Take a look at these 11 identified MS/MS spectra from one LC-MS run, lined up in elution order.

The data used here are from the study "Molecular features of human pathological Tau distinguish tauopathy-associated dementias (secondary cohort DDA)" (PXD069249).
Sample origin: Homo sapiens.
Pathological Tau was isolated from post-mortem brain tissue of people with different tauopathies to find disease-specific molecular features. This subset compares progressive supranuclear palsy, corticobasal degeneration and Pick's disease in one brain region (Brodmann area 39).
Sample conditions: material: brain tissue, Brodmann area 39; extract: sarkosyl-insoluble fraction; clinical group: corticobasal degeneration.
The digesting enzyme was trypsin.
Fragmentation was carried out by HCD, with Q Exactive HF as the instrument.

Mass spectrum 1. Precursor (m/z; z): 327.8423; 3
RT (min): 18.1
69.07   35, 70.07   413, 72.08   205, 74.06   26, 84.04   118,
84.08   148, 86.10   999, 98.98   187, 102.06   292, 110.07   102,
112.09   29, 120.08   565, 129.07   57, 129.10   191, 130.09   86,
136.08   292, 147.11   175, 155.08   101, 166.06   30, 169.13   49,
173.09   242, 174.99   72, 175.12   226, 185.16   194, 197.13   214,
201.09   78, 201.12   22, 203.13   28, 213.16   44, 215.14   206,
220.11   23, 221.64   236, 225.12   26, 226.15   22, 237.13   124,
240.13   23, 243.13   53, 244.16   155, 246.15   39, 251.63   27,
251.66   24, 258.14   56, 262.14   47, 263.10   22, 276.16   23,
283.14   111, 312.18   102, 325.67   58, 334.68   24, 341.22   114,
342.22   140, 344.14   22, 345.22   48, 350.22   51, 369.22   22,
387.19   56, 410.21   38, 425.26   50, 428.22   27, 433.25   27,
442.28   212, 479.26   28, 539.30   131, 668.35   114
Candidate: AEIENLHR [99%]
Modified residues: none | Molecular formula: C41H68N14O14 | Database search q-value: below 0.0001 | Neutral mass: 980.505 Da | Order taken from the database: A1-E2
Explained peaks: 86.10 imm. L/I, 102.06 imm. E, 173.09 a2, 175.12 y1, 539.30 y4, 84.04 imm. E-H2O, 668.35 y5, 110.07 imm. H, 312.18 y2, 201.09 b2, 325.67 y5-H2O++, 425.26 y3, 112.09 imm. R-NH3, 334.68 y5++

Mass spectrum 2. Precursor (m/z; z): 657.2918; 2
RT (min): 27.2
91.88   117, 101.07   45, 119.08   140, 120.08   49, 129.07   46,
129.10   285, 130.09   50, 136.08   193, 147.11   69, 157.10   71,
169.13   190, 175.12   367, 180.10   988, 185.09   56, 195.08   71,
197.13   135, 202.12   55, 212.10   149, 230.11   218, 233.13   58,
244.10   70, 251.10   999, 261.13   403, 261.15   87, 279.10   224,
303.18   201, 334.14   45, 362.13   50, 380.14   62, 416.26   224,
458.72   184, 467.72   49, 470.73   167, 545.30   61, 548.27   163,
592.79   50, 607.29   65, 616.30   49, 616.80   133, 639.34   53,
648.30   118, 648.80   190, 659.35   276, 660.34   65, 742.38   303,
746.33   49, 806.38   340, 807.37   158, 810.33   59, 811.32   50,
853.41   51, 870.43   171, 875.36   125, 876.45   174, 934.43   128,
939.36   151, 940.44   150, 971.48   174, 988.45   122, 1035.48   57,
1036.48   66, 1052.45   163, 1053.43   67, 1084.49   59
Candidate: DYTQM[Oxidation]NELQR [99%]
Modified residues: oxidation on M5 | Molecular formula: C53H84N16O21S | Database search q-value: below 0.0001 | Neutral mass: 1312.569 Da | Order taken from the database: D1-Y2
Explained peaks: 251.10 a2, 175.12 y1, 806.38 y6, 742.38 y6-CH4SO, 659.35 y5, 279.10 b2, 416.26 y3, 303.18 y2, 136.08 imm. Y, 458.72 y7-H2O++, 870.43 y7-CH4SO, 934.43 y7, 1036.48 y8 13C, 380.14 b3, 545.30 y4, 1035.48 y8, 362.13 b3-H2O, 467.72 y7++, 101.07 imm. Q

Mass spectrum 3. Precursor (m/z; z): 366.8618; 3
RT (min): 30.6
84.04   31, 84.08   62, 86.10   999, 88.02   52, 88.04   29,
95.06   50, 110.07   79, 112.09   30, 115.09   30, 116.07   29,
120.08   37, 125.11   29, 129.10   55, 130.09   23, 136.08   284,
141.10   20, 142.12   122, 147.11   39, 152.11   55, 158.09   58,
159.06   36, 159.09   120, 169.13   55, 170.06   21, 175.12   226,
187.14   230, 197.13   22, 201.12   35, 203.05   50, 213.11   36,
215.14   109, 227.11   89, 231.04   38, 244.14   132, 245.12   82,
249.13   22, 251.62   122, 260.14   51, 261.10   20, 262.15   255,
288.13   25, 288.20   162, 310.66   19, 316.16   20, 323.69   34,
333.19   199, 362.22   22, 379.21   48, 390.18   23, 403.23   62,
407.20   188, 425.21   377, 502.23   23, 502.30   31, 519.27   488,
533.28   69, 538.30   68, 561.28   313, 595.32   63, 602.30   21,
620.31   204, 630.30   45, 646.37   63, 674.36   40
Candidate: SRYPGLYSR [99%]
Modified residues: none | Molecular formula: C49H75N15O14 | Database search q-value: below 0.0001 | Neutral mass: 1097.564 Da | Order taken from the database: S1-R2
Explained peaks: 86.10 imm. L/I, 425.21 y3, 561.28 b5, 136.08 imm. Y, 262.15 y2, 175.12 y1, 407.20 b3, 244.14 b2, 227.11 b2-NH3, 245.12 y2-NH3, 533.28 a5, 538.30 y4, 595.32 y5, 646.37 a6, 158.09 y1-NH3, 379.21 a3, 674.36 b6, 213.11 y3++, 112.09 imm. R-NH3, 390.18 b3-NH3

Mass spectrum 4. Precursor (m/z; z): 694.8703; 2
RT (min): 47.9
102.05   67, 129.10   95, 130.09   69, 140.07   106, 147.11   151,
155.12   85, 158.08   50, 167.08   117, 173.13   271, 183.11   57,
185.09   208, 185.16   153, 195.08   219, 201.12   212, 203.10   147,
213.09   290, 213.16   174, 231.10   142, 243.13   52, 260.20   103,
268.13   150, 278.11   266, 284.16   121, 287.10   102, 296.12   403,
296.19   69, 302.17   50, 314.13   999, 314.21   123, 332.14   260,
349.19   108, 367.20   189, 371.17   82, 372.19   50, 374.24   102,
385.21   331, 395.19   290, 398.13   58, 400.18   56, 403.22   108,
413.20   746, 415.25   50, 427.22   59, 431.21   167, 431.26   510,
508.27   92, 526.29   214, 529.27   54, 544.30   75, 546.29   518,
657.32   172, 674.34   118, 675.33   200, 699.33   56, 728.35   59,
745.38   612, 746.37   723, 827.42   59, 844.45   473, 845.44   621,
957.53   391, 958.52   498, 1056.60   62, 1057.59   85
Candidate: TELGNSDLKGNLK [90%]
Modified residues: none | Molecular formula: C58H101N17O22 | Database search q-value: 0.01 | Neutral mass: 1387.726 Da | Order taken from the database: T1-E2, L3-K9
Explained peaks: 431.26 y4, 213.09 b2-H2O, 147.11 y1, 203.10 a2, 231.10 b2, 260.20 y2, 374.24 y3, 129.10 y1-H2O, 130.09 y1-NH3, 102.05 imm. E

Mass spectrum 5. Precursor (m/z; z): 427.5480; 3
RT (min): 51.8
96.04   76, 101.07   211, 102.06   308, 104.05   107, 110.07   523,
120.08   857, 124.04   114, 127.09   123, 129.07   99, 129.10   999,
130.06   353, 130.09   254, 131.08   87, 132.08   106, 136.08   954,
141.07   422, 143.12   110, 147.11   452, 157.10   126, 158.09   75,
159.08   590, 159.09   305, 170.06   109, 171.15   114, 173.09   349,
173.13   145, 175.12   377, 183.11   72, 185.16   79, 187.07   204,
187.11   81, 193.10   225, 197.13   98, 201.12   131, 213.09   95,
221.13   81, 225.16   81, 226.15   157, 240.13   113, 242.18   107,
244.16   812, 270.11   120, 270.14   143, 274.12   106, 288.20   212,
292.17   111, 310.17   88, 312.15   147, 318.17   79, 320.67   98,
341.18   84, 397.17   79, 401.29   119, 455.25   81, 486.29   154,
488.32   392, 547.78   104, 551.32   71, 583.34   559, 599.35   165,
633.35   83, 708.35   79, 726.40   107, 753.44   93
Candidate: GEGPDVHMTLPK [90%]
Modified residues: none | Molecular formula: C55H89N15O18S | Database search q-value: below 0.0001 | Neutral mass: 1279.622 Da | Order taken from the database: G1-E2, G3-V6, H7-L10
Explained peaks: 129.10 y1-H2O, 244.16 y2, 159.08 a2, 110.07 imm. H, 147.11 y1, 102.06 imm. E, 130.09 y1-NH3, 187.07 b2, 226.15 y2-H2O, 270.11 internal GPD, 726.40 y6, 104.05 imm. M, 547.78 y10++

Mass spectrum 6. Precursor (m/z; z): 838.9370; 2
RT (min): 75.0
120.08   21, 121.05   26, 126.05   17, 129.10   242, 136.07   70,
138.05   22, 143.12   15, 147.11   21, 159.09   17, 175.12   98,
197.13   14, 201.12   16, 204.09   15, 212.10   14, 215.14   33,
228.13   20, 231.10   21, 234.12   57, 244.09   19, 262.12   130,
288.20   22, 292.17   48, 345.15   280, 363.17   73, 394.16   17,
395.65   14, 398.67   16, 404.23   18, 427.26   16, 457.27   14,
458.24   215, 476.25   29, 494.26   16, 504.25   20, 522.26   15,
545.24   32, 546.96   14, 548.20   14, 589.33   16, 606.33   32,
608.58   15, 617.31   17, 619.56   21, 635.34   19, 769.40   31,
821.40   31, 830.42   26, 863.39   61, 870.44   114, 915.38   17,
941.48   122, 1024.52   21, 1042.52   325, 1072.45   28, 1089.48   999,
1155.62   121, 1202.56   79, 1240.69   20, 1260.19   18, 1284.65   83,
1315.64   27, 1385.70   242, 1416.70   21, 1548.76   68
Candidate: KYTEITATYFQGVR [99%]
Modified residues: none | Molecular formula: C77H117N19O23 | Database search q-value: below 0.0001 | Neutral mass: 1675.859 Da | Order taken from the database: F10-V13
Explained peaks: 1042.52 y9, 1385.70 y12, 941.48 y8, 1155.62 y10, 870.44 y7, 175.12 y1, 1284.65 y11, 136.07 imm. Y, 1548.76 y13, 292.17 b2, 606.33 y5, 769.40 y6, 830.42 prec-NH3++, 1024.52 y9-H2O, 120.08 imm. F, 504.25 b4-H2O, 635.34 b5, 394.16 internal YTE, 494.26 a4, 522.26 b4

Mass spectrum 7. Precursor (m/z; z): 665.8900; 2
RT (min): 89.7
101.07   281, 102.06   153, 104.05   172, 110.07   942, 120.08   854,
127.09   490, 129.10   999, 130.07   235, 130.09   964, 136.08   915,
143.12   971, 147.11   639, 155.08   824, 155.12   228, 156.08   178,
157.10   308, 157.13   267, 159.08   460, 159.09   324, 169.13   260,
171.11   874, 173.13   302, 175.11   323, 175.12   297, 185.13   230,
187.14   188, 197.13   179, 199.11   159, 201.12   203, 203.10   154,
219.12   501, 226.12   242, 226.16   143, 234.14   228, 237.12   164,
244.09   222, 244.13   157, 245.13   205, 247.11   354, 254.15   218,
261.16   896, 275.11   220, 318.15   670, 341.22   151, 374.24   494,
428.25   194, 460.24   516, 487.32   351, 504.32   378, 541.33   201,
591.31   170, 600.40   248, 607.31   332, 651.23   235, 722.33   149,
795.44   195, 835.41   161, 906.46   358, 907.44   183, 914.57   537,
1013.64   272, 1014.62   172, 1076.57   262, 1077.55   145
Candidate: AVM[Oxidation]VSNILLINK [99%]
Modified residues: oxidation on M3 | Molecular formula: C59H107N15O17S | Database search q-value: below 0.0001 | Neutral mass: 1329.765 Da | Order taken from the database: A1-V2, S5-I7
Explained peaks: 129.10 y1-H2O, 143.12 a2, 130.09 y1-NH3, 261.16 y2, 171.11 b2, 318.15 b3, 147.11 y1, 914.57 y8, 374.24 y3, 487.32 y4, 1013.64 y9, 600.40 y5, 428.25 internal SNIL, 104.05 imm. M, 244.13 y2-NH3, 341.22 internal NIL
Probably mixed in: GPVGLAIDFPESK (2+, m/z 665.36): 155.08 b2, 234.14 y2, 254.15 b3, 460.24 y4, 607.31 y5, 722.33 y6, 906.46 y8

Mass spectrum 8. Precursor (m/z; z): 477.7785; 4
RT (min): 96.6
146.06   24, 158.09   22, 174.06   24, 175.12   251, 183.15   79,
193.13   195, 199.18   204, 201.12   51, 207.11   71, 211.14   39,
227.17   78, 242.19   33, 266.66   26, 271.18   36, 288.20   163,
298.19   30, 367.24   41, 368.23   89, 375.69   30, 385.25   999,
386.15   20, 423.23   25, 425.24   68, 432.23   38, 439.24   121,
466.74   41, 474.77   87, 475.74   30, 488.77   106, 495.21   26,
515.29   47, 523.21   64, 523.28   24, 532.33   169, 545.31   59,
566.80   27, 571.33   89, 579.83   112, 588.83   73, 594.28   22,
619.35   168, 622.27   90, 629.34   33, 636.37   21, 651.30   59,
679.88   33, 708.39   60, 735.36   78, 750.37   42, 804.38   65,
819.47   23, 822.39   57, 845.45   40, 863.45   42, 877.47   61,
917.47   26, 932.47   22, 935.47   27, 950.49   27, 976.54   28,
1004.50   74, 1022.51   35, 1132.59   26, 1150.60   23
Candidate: IIKPC[Propionamide]NHVLSLSFPIR [99%]
Modified residues: propionamide on C5 | Molecular formula: C88H146N24O21S | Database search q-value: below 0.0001 | Neutral mass: 1907.085 Da | Order taken from the database: K3-H7
Explained peaks: 385.25 y3, 175.12 y1, 199.18 a2, 193.13 y3++, 532.33 y4, 619.35 y5, 288.20 y2, 439.24 b7++, 579.83 b10-H2O++, 488.77 b8++, 622.27 internal PC[Propionamide]NHV, 368.23 y3-NH3, 183.15 internal PI-CO, 735.36 internal PC[Propionamide]NHVL, 227.17 b2, 588.83 b10++, 523.21 internal PC[Propionamide]NH, 877.47 b7, 545.31 b9++, 201.12 internal LS, 515.29 y4-NH3, 367.24 y3-H2O, 211.14 internal PI, 271.18 y2-NH3, 679.88 b12-H2O++, 242.19 internal IK, 976.54 b8, 266.66 y4++, 819.47 y7, 158.09 y1-NH3, 636.37 b11-H2O++, 386.15 internal PC[Propionamide]N

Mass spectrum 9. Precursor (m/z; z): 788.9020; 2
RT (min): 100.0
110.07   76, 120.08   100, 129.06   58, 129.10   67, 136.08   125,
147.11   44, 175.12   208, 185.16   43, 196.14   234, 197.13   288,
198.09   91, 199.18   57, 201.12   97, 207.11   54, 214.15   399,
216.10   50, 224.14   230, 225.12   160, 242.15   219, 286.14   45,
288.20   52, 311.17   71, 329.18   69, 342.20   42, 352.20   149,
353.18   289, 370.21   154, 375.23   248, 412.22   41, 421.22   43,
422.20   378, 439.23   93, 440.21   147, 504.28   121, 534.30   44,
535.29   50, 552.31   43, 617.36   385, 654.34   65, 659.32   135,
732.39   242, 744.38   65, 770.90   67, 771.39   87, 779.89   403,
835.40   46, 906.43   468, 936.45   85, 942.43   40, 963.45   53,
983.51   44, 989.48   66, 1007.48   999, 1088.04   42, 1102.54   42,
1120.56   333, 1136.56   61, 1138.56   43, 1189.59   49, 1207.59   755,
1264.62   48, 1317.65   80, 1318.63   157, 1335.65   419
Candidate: QLQSLTC[Propionamide]DLESLR [99%]
Modified residues: propionamide on C7 | Molecular formula: C65H113N19O24S | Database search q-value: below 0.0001 | Neutral mass: 1575.789 Da | Order taken from the database: Q1-L2
Explained peaks: 1007.48 y8, 1207.59 y10, 906.43 y7, 1335.65 y11, 779.89 prec-H2O++, 214.15 a2, 617.36 y5, 1120.56 y9, 353.18 b3-NH3, 375.23 y3, 732.39 y6, 224.14 b2-H2O, 242.15 b2, 175.12 y1, 225.12 b2-NH3, 1318.63 y11-NH3, 370.21 b3, 352.20 b3-H2O, 440.21 b4-NH3, 659.32 y11-H2O++, 504.28 y4, 201.12 internal SL, 439.23 b4-H2O, 198.09 internal QS-H2O, 1317.65 y11-H2O, 311.17 internal LQS-H2O, 329.18 internal LQS, 654.34 b6-NH3, 288.20 y2, 216.10 internal QS, 1189.59 y10-H2O, 552.31 b5-H2O, 942.43 b8-H2O

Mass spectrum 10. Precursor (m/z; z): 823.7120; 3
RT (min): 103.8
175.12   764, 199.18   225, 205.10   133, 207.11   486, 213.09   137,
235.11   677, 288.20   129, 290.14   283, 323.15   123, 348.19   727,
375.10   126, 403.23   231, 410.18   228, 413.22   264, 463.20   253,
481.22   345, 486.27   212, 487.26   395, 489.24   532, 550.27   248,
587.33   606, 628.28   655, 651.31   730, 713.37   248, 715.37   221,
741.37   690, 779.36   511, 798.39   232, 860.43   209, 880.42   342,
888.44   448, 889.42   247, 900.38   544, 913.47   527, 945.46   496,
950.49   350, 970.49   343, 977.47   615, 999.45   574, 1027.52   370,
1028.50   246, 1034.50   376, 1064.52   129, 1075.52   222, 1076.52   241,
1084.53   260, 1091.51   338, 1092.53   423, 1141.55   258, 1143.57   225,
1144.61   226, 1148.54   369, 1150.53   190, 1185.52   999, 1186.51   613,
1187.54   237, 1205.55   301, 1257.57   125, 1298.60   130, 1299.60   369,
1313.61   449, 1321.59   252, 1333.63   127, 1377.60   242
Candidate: ANHSAFLFGFGDGGGGPTQTM[Oxidation]LDR [99%]
Modified residues: oxidation on M21 | Molecular formula: C107H157N31O35S | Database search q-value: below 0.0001 | Neutral mass: 2468.114 Da | Order taken from the database: A1-H3, G11-D12
Explained peaks: 175.12 y1, 651.31 y5, 741.37 b7, 628.28 b6, 977.47 y8, 489.24 y8++, 913.47 y8-CH4SO, 779.36 y6, 945.46 b9, 1313.61 y14-CH4SO, 888.44 b8, 1092.53 b10, 1034.50 y9, 1027.52 y10-CH4SO, 1148.54 y11, 481.22 b5, 970.49 y9-CH4SO, 880.42 y7, 1091.51 y10, 1205.55 y12, 290.14 y2, 1084.53 y11-CH4SO, 463.20 b5-H2O, 1321.59 b13, 550.27 y4, 713.37 a7, 1377.60 y14, 1076.52 b10-NH3 13C, 1187.54 y12-H2O, 403.23 y3, 410.18 b4, 1075.52 b10-NH3, 715.37 y6-CH4SO, 486.27 y4-CH4SO, 860.43 a8, 205.10 internal FG, 1064.52 a10, 323.15 b3

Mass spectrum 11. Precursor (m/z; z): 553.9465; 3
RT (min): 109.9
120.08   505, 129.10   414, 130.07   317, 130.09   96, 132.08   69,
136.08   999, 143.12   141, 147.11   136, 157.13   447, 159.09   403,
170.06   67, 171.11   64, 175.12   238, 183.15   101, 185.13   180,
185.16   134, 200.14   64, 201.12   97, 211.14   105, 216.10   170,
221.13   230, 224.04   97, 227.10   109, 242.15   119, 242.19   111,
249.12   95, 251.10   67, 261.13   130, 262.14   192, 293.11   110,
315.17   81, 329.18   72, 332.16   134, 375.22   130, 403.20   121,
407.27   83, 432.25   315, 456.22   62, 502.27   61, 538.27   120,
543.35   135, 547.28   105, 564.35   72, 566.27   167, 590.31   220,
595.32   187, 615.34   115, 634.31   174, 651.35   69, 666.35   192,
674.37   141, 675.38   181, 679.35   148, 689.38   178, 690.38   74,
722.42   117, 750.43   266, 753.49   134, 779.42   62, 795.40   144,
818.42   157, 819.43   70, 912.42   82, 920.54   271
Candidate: M[Oxidation]LAAYLYEVSQLKD [99%]
Modified residues: oxidation on M1 | Molecular formula: C75H118N16O24S | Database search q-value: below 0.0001 | Neutral mass: 1658.818 Da | Order taken from the database: M1-L2, S10-Q11, K13-D14
Explained peaks: 136.08 imm. Y, 590.31 y5, 262.14 y2, 689.38 y6, 566.27 b5, 818.42 y7, 679.35 b6, 332.16 b3, 375.22 y3, 261.13 b2, 403.20 b4, 538.27 a5, 615.34 b6-CH4SO, 315.17 internal VSQ, 329.18 internal SQL, 651.35 a6, 502.27 b5-CH4SO